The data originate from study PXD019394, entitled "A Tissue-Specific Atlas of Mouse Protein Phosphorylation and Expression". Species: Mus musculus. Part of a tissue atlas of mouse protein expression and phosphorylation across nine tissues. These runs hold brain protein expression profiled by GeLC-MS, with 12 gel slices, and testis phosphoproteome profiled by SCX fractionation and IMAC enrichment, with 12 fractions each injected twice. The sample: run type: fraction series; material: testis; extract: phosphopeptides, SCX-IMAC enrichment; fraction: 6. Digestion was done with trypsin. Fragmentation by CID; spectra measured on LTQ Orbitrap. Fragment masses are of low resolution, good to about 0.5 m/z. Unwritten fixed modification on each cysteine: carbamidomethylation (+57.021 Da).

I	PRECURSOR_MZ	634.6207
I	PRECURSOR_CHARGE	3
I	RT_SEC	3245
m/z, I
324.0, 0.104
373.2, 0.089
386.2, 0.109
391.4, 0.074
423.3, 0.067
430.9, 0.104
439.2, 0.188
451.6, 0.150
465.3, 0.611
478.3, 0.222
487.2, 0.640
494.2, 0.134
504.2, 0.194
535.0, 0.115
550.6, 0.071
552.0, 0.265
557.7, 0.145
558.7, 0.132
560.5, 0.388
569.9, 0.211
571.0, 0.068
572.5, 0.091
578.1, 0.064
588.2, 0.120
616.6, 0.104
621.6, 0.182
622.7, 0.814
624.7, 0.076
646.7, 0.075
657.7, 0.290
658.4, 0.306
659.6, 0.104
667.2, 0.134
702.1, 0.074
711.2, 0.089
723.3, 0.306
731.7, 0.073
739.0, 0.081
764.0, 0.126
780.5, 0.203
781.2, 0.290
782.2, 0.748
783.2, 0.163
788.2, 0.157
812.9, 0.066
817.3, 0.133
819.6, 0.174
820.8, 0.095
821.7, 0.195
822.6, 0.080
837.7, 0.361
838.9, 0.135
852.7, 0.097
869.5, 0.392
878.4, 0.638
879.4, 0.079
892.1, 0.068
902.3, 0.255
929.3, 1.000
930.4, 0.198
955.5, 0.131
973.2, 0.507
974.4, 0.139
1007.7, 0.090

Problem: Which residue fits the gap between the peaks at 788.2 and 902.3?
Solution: The observed gap, 114.1, agrees with the residue mass of asparagine (N), 114.0.

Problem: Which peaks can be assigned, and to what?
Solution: 423.3 = y3; 667.2 = y5; 782.2 = y6; 929.3 = y7; 465.3 = y7²⁺; 557.7 = y9²⁺; 622.7 = y10²⁺; 657.7 = y11²⁺; 723.3 = y12²⁺; 781.2 = y13²⁺; 837.7 = y14²⁺; 588.2 = b5; 788.2 = b7; 902.3 = b8; 451.6 = b8²⁺; 973.2 = b9; 487.2 = b9²⁺; 560.5 = b10²⁺; 821.7 = b14²⁺; 878.4 = b15²⁺; 324.0 = b3-H2O; 478.3 = b9-H2O²⁺; 812.9 = b14-H2O²⁺; 869.5 = b15-H2O²⁺; 783.2 = y6 13C; 930.4 = y7 13C; 974.4 = b9 13C

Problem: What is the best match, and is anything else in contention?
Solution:
  EVLDMAENAFDDEYLK (99%)

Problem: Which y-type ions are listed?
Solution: y3, y5, y6, y7, y9, y10, y11, y12, y13 and y14.

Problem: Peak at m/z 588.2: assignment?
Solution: The peak at m/z 588.2 belongs to b5, i.e. the first 5 residues (EVLDM), charge 1+.

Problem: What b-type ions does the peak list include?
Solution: b5, b7, b8, b9, b10, b14 and b15.